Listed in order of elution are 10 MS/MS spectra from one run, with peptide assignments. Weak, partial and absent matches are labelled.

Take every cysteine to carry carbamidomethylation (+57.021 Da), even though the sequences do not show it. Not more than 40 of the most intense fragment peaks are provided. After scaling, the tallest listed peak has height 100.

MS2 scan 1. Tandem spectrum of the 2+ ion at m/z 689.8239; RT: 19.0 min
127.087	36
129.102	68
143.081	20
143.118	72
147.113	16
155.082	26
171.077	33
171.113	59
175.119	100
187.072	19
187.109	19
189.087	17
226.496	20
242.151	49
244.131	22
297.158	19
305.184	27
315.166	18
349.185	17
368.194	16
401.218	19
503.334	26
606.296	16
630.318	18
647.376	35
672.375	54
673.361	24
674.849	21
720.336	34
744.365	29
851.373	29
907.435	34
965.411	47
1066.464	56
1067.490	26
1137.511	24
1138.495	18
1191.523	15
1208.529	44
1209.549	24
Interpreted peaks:
y1 +R 175.12
y3 +SS 349.19
y5 +QE 606.30
y6 +N 720.34
y7 +M 851.37
y8 +N 965.41
y9 +T 1066.46
y10 +A 1137.51
y11 +A 1208.53
b2 +AV 171.11
b3 +A 242.15
y11-NH3 1191.52
a2 143.12
int. AA 143.08
int. AAT 244.13
Sequence: AVAATNMNQESSR, 0.99

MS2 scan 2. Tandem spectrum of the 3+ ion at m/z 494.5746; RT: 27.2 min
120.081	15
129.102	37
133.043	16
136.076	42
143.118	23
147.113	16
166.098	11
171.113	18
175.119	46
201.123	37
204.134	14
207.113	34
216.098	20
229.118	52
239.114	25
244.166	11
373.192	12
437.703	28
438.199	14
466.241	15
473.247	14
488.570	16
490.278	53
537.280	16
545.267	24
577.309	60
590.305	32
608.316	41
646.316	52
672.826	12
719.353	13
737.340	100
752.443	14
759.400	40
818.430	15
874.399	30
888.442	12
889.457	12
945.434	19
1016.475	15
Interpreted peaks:
y1 +R 175.12
y4 +PAF 490.28
y5 +S 577.31
y6 +C 737.34
y7 +H 874.40
y7++ 437.70
y8 +A 945.43
y9 +A 1016.48
y12++ +TNL 672.83
b2 +HT 239.11
b4 +NL 466.24
b5 +A 537.28
b6 +A 608.32
b7++ +H 373.19
y4-NH3 473.25
b6-H2O 590.31
precursor-H2O+++ 488.57
int. TN 216.10
immonium F 120.08
immonium C(cam) 133.04
Sequence: HTNLAAHCSPAFR, 0.99

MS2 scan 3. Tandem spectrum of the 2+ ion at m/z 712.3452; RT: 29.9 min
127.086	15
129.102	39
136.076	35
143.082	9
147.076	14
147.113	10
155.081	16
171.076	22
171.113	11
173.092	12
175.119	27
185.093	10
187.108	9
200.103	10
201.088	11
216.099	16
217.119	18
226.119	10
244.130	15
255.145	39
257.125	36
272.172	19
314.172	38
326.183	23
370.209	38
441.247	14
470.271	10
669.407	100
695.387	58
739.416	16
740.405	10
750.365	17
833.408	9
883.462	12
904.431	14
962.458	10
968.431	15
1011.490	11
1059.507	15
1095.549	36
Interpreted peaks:
y1 +K 147.11
y8 750.37
y10 +AM[+15.9949] 968.43
y1-H2O 129.10
y2-NH3 217.12
y10-CH4SO 904.43
Sequence: ADIGVAM[+15.9949]GSGTDVSK, 0.60

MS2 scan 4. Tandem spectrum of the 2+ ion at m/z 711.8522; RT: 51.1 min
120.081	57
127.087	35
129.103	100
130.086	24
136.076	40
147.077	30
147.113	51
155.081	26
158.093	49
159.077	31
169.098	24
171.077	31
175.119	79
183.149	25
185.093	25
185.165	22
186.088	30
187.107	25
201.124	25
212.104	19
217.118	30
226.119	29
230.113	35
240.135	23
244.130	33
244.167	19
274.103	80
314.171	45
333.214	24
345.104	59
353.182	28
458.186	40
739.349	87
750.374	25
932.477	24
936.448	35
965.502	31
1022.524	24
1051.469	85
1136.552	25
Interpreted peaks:
y1 +K 147.11
y3 +SV 333.21
y8 965.50
y9 +G 1022.52
y10 +N 1136.55
b2 +NA 186.09
y1-H2O 129.10
y1-NH3 130.09
a2 158.09
immonium F 120.08
Sequence: NATNGEDQFLSVK, 0.90

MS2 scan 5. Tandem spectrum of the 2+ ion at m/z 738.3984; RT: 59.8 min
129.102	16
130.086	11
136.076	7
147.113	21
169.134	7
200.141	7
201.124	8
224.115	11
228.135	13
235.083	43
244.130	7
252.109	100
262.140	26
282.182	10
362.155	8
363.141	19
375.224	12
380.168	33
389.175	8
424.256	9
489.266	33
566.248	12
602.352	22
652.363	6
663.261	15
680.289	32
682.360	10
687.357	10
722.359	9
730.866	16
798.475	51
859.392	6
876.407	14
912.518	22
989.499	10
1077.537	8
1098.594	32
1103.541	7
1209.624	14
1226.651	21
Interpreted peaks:
y1 +K 147.11
y11 1077.54
b2 +VT 201.12
y1-H2O 129.10
y1-NH3 130.09
y2-H2O 200.14
b3-H2O 282.18
Sequence: VTVVGSGNWGSTIAK, 0.60

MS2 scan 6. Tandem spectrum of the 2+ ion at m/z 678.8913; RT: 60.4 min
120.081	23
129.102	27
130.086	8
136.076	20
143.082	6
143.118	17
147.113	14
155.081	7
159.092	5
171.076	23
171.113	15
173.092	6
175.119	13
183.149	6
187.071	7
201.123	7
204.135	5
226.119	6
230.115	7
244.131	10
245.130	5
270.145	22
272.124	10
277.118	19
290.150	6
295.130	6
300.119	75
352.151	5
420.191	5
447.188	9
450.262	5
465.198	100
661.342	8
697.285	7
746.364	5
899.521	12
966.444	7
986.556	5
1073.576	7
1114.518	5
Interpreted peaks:
y1 +K 147.11
y2 +G 204.14
y9 899.52
y9++ 450.26
y10 +S 986.56
y11 +S 1073.58
b2 +AV 171.11
y1-H2O 129.10
y1-NH3 130.09
a2 143.12
Sequence: AVISSPEAATIIGK, 0.90

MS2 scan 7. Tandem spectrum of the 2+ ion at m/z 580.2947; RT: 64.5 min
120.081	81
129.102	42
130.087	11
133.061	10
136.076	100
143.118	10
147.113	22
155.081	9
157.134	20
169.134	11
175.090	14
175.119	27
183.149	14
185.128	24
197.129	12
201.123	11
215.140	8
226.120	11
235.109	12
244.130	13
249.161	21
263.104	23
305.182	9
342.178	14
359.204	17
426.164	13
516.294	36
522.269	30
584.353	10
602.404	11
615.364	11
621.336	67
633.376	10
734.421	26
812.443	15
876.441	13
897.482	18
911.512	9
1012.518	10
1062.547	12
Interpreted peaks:
y1 +R 175.12
y3 +PS 359.20
y4 +Y 522.27
y5 +V 621.34
y6 +I 734.42
y7 +Y 897.48
y8 +D 1012.52
b2 +FD 263.10
b3 +Y 426.16
y3-NH3 342.18
a2 235.11
immonium F 120.08
immonium Y 136.08
Sequence: FDYIVYPSR, 0.99

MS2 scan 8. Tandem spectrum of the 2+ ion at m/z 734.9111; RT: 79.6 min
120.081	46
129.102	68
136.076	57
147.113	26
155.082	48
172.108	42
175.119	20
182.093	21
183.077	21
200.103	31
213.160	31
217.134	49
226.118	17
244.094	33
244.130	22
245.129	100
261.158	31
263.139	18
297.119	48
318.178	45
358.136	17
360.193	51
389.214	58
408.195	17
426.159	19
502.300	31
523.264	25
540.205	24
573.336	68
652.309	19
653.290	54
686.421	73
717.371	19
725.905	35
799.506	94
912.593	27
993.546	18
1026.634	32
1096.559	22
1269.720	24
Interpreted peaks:
y1 +K 147.11
y2 +N 261.16
y3 +G 318.18
y4 +A 389.21
y5 +L 502.30
y6 +A 573.34
y7 +I 686.42
y8 +I 799.51
y9 +I 912.59
y10 +N 1026.63
y12 +NE 1269.72
b2 +QA 200.10
y1-H2O 129.10
y2-NH3 244.13
b2-H2O 182.09
b2-NH3 183.08
b3-NH3 297.12
b4-NH3 426.16
b5-NH3 540.21
b6-H2O 652.31
b6-NH3 653.29
a2 172.11
precursor-H2O++ 725.91
int. NE 244.09
int. NEN 358.14
Sequence: QANENIIIALAGNK, 0.99

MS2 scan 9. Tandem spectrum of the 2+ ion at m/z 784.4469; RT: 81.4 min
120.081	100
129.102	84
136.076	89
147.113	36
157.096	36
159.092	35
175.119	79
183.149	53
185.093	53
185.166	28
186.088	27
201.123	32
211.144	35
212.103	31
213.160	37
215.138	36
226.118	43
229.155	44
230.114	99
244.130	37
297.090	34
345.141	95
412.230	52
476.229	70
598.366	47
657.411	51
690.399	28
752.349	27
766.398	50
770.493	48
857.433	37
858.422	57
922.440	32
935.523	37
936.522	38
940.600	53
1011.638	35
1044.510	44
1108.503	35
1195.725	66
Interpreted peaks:
y1 +R 175.12
y6 657.41
y7 +I 770.49
y9 +GL 940.60
y10 +A 1011.64
y12 +PS 1195.73
y12++ 598.37
Sequence: STPSPSAGLIAAVQLR, 0.90

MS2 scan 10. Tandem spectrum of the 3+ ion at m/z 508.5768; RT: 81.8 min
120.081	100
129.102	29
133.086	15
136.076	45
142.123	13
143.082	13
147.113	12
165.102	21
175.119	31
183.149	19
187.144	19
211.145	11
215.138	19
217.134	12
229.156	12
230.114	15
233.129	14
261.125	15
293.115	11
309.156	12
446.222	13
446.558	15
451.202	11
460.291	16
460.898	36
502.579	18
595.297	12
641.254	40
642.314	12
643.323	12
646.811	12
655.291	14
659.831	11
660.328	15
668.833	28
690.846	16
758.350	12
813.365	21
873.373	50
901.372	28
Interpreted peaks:
y1 +R 175.12
y4 +FCL 595.30
y6 +SM 813.37
y10++ 655.29
b2 +IT 215.14
a2 187.14
immonium F 120.08
Sequence: ITPFDHSMFCLR, 0.90

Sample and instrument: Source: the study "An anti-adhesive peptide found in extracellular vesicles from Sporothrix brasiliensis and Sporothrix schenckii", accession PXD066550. The sample was prepared from Sporothrix sp. Digest: trypsin. The measurements used Orbitrap Exploris 480 as the mass spectrometer and HCD for fragmentation.